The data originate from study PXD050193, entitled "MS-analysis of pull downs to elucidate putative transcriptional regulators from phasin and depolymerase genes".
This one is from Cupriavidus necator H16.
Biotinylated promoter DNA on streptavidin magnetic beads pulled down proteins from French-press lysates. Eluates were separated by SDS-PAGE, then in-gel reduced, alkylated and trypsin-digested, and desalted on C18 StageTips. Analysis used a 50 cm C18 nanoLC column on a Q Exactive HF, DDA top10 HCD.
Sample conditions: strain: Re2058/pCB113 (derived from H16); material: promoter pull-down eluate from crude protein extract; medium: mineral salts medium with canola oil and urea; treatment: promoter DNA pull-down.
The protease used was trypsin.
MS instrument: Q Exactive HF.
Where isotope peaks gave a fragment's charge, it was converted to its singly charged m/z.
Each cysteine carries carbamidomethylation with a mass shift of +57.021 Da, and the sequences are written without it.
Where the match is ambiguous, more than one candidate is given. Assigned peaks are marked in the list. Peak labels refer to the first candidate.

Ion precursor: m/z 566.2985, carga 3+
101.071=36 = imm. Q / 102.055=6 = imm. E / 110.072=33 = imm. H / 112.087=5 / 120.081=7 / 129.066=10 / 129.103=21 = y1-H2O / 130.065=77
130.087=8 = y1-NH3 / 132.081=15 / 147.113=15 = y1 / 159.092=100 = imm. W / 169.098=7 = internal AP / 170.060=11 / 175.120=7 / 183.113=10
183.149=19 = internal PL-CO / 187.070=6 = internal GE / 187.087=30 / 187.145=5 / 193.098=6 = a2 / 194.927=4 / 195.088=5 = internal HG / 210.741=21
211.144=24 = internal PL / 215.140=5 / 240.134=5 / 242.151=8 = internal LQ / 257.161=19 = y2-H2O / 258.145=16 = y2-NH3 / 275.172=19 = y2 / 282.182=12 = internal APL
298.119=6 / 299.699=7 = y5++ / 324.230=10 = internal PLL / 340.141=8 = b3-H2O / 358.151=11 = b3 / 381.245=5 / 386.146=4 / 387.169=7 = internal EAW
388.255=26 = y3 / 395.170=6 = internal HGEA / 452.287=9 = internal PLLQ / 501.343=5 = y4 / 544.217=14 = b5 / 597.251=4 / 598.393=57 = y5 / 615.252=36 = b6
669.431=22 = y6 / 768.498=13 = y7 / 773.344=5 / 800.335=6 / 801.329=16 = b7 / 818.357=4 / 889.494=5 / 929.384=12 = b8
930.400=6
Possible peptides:
  GYHGEAWQVAPLLQK, probability 99%
PTMs: none
Chemical formula: C79H117N21O21
Theoretical neutral mass: 1695.8733 Da
Bond coverage: 11 of 14
From protein: 3-hydroxyacyl-CoA dehydrogenase (H16_A1526, Q0KBG3)
Species: Cupriavidus necator
Measured neutral mass: 1695.874 Da